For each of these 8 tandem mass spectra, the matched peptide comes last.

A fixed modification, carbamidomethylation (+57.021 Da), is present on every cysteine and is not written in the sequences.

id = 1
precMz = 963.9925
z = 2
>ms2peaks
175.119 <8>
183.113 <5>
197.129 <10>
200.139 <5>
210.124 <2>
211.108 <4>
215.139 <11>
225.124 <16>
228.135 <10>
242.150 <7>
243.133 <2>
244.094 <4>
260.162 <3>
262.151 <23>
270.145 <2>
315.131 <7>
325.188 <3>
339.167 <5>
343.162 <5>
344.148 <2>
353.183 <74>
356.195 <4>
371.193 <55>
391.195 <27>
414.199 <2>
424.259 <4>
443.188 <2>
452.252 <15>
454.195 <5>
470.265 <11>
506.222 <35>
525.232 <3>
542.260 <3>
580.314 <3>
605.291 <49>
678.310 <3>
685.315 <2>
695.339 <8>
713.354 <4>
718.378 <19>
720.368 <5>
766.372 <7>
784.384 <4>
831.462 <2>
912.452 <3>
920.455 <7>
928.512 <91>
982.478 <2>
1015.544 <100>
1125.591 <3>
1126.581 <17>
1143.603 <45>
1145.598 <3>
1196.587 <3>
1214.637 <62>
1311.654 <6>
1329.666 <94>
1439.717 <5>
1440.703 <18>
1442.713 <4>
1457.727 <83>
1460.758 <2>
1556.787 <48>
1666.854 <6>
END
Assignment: ELQVQDAQSPLIVDESR (prob. 0.99)
Chemical formula: C81H135N23O31; Theoretical neutral mass: 1925.9694 Da; Share of listed intensity explained: 93%; Organism: Enterobacter cloacae; Order not fixed by the main ion series: E1-L2
Annotation: 175.12 is y_1, 200.14 is int. QV-CO, 215.14 is a_2, 225.12 is b_2-H2O, 228.14 is int. QV, 242.15 is int. LQ, 243.13 is b_2, 244.09 is int. QD, 262.15 is y_2, 315.13 is int. QDA, 343.16 is int. VQD, 344.15 is int. VDE, 353.18 is b_3-H2O, 356.20 is int. QVQ, 371.19 is b_3, 391.20 is y_3, 414.20 is int. VQDA, 443.19 is int. QDAQ, 452.25 is b_4-H2O, 470.27 is b_4, 506.22 is y_4, 580.31 is b_5-H2O, 605.29 is y_5, 695.34 is b_6-H2O, 713.35 is b_6, 718.38 is y_6, 720.37 is y_13-H2O++, 766.37 is b_7-H2O, 784.38 is b_7, 831.46 is y_7, 912.45 is b_8, 928.51 is y_8, 1015.54 is y_9, 1125.59 is y_10-H2O, 1126.58 is y_10-NH3, 1143.60 is y_10, 1214.64 is y_11, 1311.65 is y_12-H2O, 1329.67 is y_12, 1439.72 is y_13-H2O, 1440.70 is y_13-NH3, 1457.73 is y_13, 1556.79 is y_14, 1666.85 is y_15-H2O

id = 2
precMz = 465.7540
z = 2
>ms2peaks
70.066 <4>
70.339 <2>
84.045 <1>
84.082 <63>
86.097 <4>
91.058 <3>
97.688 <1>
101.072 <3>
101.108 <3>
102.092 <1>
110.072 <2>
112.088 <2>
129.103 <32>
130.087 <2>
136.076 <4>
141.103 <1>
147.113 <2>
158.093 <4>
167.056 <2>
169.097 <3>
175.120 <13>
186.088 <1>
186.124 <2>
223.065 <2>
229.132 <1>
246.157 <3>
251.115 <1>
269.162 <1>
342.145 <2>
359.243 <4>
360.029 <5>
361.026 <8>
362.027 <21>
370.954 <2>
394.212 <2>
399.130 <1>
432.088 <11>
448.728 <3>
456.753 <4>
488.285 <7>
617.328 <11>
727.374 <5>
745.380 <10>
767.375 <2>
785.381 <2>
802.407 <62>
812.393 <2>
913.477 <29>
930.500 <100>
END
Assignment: KGQEELAR (prob. 0.99)
Chemical formula: C38H67N13O14; Theoretical neutral mass: 929.4930 Da; Share of listed intensity explained: 67%; Organism: Enterobacter cloacae; Order not fixed by the main ion series: none
Annotation: 84.05 is imm(E-H2O), 84.08 is imm(K-NH3), 86.10 is imm(L/I), 101.07 is imm(Q), 101.11 is a_1, 112.09 is imm(R-NH3), 158.09 is y_1-NH3, 169.10 is b_2-NH3, 175.12 is y_1, 186.12 is b_2, 229.13 is y_2-NH3, 246.16 is y_2, 359.24 is y_3, 456.75 is p-H2O++, 488.29 is y_4, 617.33 is y_5, 727.37 is y_6-H2O, 745.38 is y_6, 785.38 is y_7-NH3, 802.41 is y_7, 930.50 is p

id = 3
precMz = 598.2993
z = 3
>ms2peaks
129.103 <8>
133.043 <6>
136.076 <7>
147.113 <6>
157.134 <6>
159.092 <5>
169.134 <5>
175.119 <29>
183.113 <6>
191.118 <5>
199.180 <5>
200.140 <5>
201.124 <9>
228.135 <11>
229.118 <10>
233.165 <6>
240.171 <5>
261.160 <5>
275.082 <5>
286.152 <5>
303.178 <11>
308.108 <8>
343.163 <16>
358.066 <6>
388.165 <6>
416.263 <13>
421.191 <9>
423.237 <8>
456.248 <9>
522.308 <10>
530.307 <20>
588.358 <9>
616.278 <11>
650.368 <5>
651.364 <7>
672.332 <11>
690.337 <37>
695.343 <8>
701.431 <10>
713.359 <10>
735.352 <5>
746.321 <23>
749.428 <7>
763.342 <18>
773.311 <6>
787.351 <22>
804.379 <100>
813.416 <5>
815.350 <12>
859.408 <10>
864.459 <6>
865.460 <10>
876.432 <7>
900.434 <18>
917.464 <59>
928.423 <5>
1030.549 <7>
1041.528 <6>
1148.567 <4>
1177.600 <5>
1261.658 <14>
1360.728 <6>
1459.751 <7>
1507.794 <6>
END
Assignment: LDNLCFIINCNLQR (prob. 0.99)
Chemical formula: C76H125N23O23S2; Theoretical neutral mass: 1791.8760 Da; Share of listed intensity explained: 67%; Order not fixed by the main ion series: L1-D2
Annotation: 133.04 is imm(C(cam)), 175.12 is y_1, 200.14 is int. NL-CO, 201.12 is a_2, 228.14 is int. NL, 229.12 is b_2, 233.17 is int. FI-CO, 261.16 is int. FI, 275.08 is int. NC, 286.15 is y_2-NH3, 303.18 is y_2, 308.11 is int. CF, 343.16 is b_3, 388.17 is int. NLC, 416.26 is y_3, 421.19 is int. LCF, 456.25 is b_4, 530.31 is y_4, 616.28 is b_5, 690.34 is y_5, 735.35 is a_6, 746.32 is b_6-NH3, 763.34 is b_6, 787.35 is y_6-NH3, 804.38 is y_6, 859.41 is b_7-NH3, 876.43 is b_7, 900.43 is y_7-NH3, 917.46 is y_7, 1030.55 is y_8

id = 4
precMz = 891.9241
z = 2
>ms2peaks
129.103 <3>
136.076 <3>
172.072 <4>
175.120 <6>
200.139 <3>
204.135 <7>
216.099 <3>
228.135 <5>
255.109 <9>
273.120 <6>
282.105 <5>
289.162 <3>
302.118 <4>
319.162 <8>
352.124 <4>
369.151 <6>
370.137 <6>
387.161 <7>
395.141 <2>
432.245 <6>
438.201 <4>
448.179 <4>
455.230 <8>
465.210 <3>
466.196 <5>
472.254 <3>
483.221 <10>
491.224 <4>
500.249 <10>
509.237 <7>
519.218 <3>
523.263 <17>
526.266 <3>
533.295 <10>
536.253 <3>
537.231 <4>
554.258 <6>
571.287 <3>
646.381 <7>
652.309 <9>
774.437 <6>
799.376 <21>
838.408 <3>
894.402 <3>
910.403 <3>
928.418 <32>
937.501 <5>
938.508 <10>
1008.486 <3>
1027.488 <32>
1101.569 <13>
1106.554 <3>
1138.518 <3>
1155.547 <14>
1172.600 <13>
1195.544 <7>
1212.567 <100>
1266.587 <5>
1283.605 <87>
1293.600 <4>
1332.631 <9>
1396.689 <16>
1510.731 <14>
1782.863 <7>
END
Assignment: NGTNLAGQVEFESFNR (prob. 0.99)
Chemical formula: C76H115N23O27; Theoretical neutral mass: 1781.8333 Da; Share of listed intensity explained: 73%; Organism: Enterobacter cloacae; Order not fixed by the main ion series: N1-G2, S13-F14
Annotation: 172.07 is b_2, 175.12 is y_1, 200.14 is int. NL-CO, 216.10 is int. TN, 228.14 is int. NL, 255.11 is b_3-H2O, 273.12 is b_3, 289.16 is y_2, 369.15 is b_4-H2O, 370.14 is b_4-NH3, 387.16 is b_4, 472.25 is a_5, 483.22 is b_5-NH3, 500.25 is b_5, 523.26 is y_4, 554.26 is b_6-NH3, 571.29 is b_6, 652.31 is y_5, 799.38 is y_6, 838.41 is b_9-NH3, 910.40 is y_7-H2O, 928.42 is y_7, 1027.49 is y_8, 1138.52 is y_9-NH3, 1155.55 is y_9, 1195.54 is y_10-NH3, 1212.57 is y_10, 1266.59 is y_11-NH3, 1283.61 is y_11, 1396.69 is y_12, 1510.73 is y_13, 1782.86 is p

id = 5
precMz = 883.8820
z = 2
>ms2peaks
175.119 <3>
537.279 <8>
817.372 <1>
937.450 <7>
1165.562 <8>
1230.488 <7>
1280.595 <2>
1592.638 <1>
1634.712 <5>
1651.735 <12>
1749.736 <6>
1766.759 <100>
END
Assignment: DQNEDIDREDYAQR (prob. 0.90)
Chemical formula: C70H107N23O31; Theoretical neutral mass: 1765.7503 Da; Share of listed intensity explained: 96%; Organism: Enterobacter cloacae; Order not fixed by the main ion series: Q2-E4, I6-D7, R8-D10, Y11-Q13
Annotation: 175.12 is y_1, 537.28 is y_4, 817.37 is y_13-H2O++, 937.45 is y_7, 1165.56 is y_9, 1230.49 is b_10, 1280.60 is y_10, 1592.64 is b_13, 1634.71 is y_13-NH3, 1651.74 is y_13, 1766.76 is p

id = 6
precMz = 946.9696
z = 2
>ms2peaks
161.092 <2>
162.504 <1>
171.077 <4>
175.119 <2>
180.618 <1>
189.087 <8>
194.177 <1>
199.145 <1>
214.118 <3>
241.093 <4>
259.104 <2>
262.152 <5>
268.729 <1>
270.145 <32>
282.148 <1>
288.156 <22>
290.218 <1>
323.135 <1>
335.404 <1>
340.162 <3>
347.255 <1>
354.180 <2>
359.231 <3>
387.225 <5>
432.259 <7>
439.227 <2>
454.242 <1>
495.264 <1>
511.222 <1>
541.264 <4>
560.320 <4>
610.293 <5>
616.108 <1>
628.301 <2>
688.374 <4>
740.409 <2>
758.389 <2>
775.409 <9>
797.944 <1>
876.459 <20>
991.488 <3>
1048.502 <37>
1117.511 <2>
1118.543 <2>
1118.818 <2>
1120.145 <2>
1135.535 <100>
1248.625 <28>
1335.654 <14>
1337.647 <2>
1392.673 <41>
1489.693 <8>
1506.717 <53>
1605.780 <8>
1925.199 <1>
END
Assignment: TSVVNGSISGDTSQQGLSR (prob. 0.99)
Chemical formula: C75H129N25O32; Theoretical neutral mass: 1891.9235 Da; Share of listed intensity explained: 92%; Organism: Enterobacter cloacae; Order not fixed by the main ion series: T1-S2, G16-L17
Annotation: 161.09 is a_2, 171.08 is b_2-H2O, 175.12 is y_1, 189.09 is b_2, 199.15 is int. VV, 214.12 is int. VN, 241.09 is int. NGS-H2O, 259.10 is int. NGS, 262.15 is y_2, 270.15 is b_3-H2O, 288.16 is b_3, 359.23 is a_4, 387.23 is b_4, 432.26 is y_4, 541.26 is b_6-NH3, 560.32 is y_5, 628.30 is b_7-NH3, 688.37 is y_6, 775.41 is y_7, 876.46 is y_8, 991.49 is y_9, 1048.50 is y_10, 1117.51 is y_11-H2O, 1118.54 is b_12, 1135.54 is y_11, 1248.63 is y_12, 1335.65 is y_13, 1392.67 is y_14, 1489.69 is y_15-NH3, 1506.72 is y_15, 1605.78 is y_16

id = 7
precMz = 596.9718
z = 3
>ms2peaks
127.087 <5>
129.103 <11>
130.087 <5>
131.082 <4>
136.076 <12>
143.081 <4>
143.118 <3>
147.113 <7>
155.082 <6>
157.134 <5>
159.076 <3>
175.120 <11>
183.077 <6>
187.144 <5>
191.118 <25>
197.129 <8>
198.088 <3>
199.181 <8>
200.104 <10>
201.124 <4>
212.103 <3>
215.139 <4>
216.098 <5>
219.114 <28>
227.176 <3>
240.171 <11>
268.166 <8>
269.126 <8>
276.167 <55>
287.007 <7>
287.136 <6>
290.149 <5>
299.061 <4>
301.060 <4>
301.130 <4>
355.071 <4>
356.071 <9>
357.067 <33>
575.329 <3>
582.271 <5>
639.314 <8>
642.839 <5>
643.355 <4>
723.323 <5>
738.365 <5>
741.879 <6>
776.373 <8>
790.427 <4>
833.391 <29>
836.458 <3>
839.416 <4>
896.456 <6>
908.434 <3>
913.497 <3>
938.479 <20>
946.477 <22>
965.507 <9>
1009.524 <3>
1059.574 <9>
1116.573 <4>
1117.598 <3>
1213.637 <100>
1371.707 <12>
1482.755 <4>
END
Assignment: FAAQSAPGLLGHFTDTR (prob. 0.99)
Chemical formula: C80H121N23O24; Theoretical neutral mass: 1787.8955 Da; Share of listed intensity explained: 64%; Organism: Enterobacter cloacae; Order not fixed by the main ion series: F1-A2, F13-D15
Annotation: 127.09 is int. PG-CO, 131.08 is int. SA-CO, 143.08 is int. AA, 155.08 is int. PG, 159.08 is int. SA, 175.12 is y_1, 191.12 is a_2, 198.09 is int. QS-H2O, 199.18 is int. LL-CO, 200.10 is int. AQ, 216.10 is int. QS, 219.11 is b_2, 227.18 is int. LL, 268.17 is int. PGL, 269.13 is int. AQS-H2O, 276.17 is y_2, 287.14 is int. AQS, 290.15 is b_3, 575.33 is int. PGLLGH, 639.31 is y_5, 642.84 is y_12++, 741.88 is y_14-NH3++, 776.37 is y_6, 833.39 is y_7, 946.48 is y_8, 1059.57 is y_9, 1116.57 is y_10, 1213.64 is y_11, 1371.71 is y_13, 1482.76 is y_14-NH3

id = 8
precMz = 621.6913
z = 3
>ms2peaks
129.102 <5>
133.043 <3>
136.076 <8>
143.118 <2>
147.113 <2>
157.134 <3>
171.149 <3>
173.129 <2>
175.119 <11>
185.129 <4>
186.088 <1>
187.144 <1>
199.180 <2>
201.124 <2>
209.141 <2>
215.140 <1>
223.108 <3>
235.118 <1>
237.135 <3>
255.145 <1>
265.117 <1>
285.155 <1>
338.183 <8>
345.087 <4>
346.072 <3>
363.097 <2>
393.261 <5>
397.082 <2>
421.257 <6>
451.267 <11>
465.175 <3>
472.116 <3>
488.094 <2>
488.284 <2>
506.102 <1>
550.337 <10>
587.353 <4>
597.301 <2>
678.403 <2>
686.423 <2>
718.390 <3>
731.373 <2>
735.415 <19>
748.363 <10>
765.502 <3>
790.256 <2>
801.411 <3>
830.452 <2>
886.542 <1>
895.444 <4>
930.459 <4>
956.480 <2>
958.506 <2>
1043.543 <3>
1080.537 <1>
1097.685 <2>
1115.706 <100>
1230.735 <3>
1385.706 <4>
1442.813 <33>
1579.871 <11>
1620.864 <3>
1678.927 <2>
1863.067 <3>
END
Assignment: LAVHPDDPPRPILGLPR (prob. 0.90)
Chemical formula: C85H139N25O22; Theoretical neutral mass: 1862.0527 Da; Share of listed intensity explained: 57%; Order not fixed by the main ion series: L1-A2, P5-D6, P8-R10, P11-P16
Annotation: 157.13 is a_2, 175.12 is y_1, 185.13 is b_2, 209.14 is int. VH-CO, 235.12 is int. HP, 237.14 is int. VH, 255.15 is y_2-NH3, 393.26 is a_4, 421.26 is b_4, 465.18 is int. HPDD, 748.36 is b_7, 765.50 is y_7, 1115.71 is y_10, 1230.74 is y_11, 1442.81 is y_13, 1579.87 is y_14, 1678.93 is y_15, 1863.07 is p

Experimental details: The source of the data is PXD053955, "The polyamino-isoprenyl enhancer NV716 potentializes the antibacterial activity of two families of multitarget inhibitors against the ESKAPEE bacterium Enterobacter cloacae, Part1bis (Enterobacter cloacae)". Origin (species): Enterobacter cloacae. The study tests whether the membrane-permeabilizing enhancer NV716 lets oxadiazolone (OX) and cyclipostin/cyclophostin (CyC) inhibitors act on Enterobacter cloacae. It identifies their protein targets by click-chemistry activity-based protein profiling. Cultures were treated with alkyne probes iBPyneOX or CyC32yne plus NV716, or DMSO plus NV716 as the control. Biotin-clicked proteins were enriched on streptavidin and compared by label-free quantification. Protein cleavage by trypsin. The spectra were recorded on Q Exactive Plus. The software merged each recognised isotope cluster into one peak at charge 1.